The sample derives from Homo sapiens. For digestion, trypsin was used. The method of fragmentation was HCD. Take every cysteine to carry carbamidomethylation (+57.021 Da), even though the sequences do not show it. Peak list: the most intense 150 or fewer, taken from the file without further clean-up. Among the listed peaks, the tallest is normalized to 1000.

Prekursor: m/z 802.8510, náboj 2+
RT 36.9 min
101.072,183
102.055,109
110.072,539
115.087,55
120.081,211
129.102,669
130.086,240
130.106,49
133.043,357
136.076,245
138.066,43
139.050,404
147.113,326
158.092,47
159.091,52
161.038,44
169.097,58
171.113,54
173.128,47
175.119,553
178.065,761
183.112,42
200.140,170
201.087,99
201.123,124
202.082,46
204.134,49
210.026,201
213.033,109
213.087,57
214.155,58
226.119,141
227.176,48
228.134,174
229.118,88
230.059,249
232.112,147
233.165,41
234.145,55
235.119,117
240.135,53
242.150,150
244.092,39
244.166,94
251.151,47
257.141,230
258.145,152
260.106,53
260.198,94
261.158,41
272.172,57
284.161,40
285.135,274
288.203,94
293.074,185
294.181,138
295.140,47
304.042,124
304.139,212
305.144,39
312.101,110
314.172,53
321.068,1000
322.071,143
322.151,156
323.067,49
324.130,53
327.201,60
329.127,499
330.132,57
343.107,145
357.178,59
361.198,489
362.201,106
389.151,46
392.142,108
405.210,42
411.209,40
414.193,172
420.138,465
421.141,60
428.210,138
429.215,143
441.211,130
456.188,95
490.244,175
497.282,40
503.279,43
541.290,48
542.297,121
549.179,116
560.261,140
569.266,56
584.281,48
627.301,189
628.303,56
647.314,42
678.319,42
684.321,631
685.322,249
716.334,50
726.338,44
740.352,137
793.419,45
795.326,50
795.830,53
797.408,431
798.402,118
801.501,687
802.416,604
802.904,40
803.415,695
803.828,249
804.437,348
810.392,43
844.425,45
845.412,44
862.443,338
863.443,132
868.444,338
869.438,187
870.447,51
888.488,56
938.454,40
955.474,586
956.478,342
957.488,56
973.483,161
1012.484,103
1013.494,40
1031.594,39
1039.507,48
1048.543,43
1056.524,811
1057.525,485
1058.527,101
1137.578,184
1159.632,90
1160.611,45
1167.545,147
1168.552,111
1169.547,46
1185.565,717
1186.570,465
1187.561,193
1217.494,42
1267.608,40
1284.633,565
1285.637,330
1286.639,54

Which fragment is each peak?
immonium E 102.055
immonium H 110.072
a1 133.043
y1-NH3 158.092
immonium W 159.091
int. LG 171.113
y1 175.119
int. VE-CO 201.123
int. VE 229.118
int. CV-CO 232.112
int. ALG 242.150
int. CV 260.106
a2 293.074
b2 321.068
b2 13C 322.071
int. GHE 324.130
y2 361.198
y2 13C 362.201
int. CVE 389.151
a3 392.142
b3 420.138
b3 13C 421.141
y3 490.244
b4 549.179
y10-H2O++ 584.281
y4 627.301
y4 13C 628.303
y5 684.321
y5 13C 685.322
y6 797.408
y7 868.444
y8-NH3 938.454
y8 955.474
y8 13C 956.478
y8 13C2 957.488
y9 1056.524
y9 13C 1057.525
y9 13C2 1058.527
y10-H2O 1167.545
y10-H2O 13C 1168.552
y10-H2O 13C2 1169.547
y10 1185.565
y10 13C 1186.570
y11-NH3 1267.608
y11 1284.633
y11 13C 1285.637
y11 13C2 1286.639

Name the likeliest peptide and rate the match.
1. CCVETSALGHEWR	confident

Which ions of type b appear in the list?
b2, b3 and b4.

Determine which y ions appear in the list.
y1, y2, y3, y4, y5, y6, y7, y8, y9, y10 and y11.